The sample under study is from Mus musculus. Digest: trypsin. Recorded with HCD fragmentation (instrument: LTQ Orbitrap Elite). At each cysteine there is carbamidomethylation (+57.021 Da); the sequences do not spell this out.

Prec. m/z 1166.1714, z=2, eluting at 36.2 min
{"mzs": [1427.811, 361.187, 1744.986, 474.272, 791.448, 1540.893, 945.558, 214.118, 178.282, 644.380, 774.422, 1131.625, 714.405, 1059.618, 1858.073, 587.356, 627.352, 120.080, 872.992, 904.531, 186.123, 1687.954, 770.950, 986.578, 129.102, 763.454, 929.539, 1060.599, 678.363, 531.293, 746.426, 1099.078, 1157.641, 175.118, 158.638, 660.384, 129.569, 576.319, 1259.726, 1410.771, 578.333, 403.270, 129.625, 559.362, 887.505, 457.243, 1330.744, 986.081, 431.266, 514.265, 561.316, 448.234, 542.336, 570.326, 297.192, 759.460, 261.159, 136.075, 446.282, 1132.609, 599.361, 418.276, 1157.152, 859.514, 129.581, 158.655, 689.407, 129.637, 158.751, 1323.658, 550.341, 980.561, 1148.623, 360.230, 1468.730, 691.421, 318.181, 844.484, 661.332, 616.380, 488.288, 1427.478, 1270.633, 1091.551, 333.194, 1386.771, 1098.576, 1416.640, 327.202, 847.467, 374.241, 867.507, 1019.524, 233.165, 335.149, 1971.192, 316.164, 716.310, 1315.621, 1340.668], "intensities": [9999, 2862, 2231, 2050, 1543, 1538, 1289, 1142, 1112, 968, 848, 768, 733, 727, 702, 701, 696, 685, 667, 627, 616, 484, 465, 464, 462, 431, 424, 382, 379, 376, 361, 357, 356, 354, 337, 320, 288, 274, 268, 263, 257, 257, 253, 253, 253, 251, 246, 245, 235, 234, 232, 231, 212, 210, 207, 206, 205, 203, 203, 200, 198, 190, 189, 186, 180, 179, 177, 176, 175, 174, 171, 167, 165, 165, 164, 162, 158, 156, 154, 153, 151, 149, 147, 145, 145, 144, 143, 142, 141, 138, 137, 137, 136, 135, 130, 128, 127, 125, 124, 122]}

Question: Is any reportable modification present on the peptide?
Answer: No, there is none to report.

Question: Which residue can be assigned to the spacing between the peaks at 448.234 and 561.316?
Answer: The difference is 113.082, which corresponds to leucine or isoleucine (L/I), residue mass 113.084.

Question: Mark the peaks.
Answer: Imm-F = 120.080; y1+ = 175.118; a2+ = 186.123; b2+ = 214.118; int(FL-CO) = 233.165; int(FL) = 261.159; int(PAK) = 297.192; int(LGF) = 318.181; a3+ = 333.194; y2+ = 335.149; int(VFL) = 360.230; b3+ = 361.187; int(FLLG) = 431.266; y3+ = 448.234; b4-NH3+ = 457.243; b4+ = 474.272; a5+ = 559.362; y4+ = 561.316; b5-NH3+ = 570.326; b5+ = 587.356; a6+ = 616.380; b6-NH3+ = 627.352; b6+ = 644.380; y5+ = 660.384; y13++ = 714.405; y6+ = 759.460; a7+ = 763.454; y14++ = 770.950; b7-NH3+ = 774.422; b7+ = 791.448; y15++ = 844.484; y16++ = 872.992; b8-NH3+ = 887.505; b8+ = 904.531; y17++ = 929.539; y8+ = 945.558; y18++ = 986.081; y18++ isotope = 986.578; y19++ = 1059.618; y9+ = 1060.599; y10+ = 1131.625; precursor-H2O++ = 1157.152; precursor-NH3++ = 1157.641; y11+ = 1259.726; y12+ = 1330.744; b13+ = 1386.771; y13-NH3+ = 1410.771; y13+ = 1427.811; y14+ = 1540.893; y15+ = 1687.954; y16+ = 1744.986; y17+ = 1858.073

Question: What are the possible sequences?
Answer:
* NVFLLGFIPAKADSVVVLLCR (0.99)